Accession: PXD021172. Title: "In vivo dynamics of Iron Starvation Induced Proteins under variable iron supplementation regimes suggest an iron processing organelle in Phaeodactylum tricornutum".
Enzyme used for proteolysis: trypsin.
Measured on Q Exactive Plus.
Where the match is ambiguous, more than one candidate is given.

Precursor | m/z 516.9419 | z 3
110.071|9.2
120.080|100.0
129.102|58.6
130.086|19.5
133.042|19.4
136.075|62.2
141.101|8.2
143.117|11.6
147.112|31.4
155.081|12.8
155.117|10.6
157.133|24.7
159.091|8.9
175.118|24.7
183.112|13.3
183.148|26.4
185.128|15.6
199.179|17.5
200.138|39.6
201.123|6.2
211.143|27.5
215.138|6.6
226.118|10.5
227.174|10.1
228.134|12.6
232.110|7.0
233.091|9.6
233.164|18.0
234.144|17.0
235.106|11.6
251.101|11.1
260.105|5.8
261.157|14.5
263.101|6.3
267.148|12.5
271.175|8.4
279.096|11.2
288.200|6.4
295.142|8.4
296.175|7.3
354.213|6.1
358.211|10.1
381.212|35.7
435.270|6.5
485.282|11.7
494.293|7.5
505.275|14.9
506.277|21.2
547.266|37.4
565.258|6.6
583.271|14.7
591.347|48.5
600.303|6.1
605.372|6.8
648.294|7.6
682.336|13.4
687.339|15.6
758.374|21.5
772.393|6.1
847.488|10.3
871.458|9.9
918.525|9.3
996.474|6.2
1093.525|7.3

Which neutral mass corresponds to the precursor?
It comes to 1547.804 Da, via (m/z − 1.00728) × 3.

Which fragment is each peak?
147.112 (y1 +K), 234.144 (y2 +S), 381.212 (y3 +F), 494.293 (y4 +I), 591.347 (y5 +P), 296.175 (y5^2), 129.102 (y1-H2O), 130.086 (y1-NH3), 235.106 (b4-H2O^2), 583.271 (b5-NH3), 682.336 (b6-NH3), 358.211 (PIF internal), 120.080 (imm F), 133.042 (imm C(cam))

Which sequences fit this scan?
QDDKIVC(cam)VPIFSK (99%)

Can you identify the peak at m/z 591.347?
Ion: y5. m/z: 591.347. Corresponds to the last 5 residues (PIFSK), charge 1+.

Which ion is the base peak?
The annotation at m/z 120.080 is imm F, which stands for the immonium ion of phenylalanine.

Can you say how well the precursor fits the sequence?
That is an error of +1.4 ppm, since the calculated m/z is 516.9412.